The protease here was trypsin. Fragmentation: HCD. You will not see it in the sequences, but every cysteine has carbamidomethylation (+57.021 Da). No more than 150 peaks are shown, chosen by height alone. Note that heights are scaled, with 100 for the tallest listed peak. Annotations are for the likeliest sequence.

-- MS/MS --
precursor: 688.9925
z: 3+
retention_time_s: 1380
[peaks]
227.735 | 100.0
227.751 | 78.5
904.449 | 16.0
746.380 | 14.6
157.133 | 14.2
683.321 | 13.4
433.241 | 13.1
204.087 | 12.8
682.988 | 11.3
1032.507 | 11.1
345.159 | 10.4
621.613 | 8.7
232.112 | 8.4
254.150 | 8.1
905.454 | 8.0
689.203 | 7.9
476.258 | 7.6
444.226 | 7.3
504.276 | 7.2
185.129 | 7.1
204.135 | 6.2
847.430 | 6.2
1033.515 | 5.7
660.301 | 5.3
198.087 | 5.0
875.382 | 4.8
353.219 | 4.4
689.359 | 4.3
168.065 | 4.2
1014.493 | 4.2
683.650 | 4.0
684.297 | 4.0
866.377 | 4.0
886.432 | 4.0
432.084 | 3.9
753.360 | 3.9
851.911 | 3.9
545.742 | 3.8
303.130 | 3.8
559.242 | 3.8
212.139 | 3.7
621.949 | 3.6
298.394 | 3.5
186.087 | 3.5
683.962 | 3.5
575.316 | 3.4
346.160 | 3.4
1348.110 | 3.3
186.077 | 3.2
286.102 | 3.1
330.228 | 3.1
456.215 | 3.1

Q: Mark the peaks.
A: y(2) at 204.135; y(4) at 433.241; y(5) at 504.276; y(6) at 575.316; y(8) at 746.380; y(9) at 847.430; y(10) at 904.449; y(12) at 1032.507; b(2) at 185.129; b(3) at 345.159; b(4) at 444.226; b(6) at 660.301; y(10)-H2O at 886.432; y(12)-H2O at 1014.493; y(19)-H2O++ at 851.911; a(2) at 157.133; precursor-H2O+++ at 682.988; internal GAG at 186.087; internal SQS at 303.130; b(3) 13C at 346.160; precursor-H2O+++ 13C at 683.321; precursor-H2O+++ 13C2 at 683.650; y(10) 13C at 905.454; y(12) 13C at 1033.515

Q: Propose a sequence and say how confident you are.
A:
  ALCVSESQSAGAGTGNAATQGK - 0.99

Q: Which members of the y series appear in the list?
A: y2, y4, y5, y6, y8, y9, y10 and y12.

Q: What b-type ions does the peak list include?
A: b2, b3, b4 and b6.

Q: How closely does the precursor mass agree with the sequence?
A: Theoretical m/z 688.9920; mass error +0.7 ppm.

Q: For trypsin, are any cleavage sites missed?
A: No.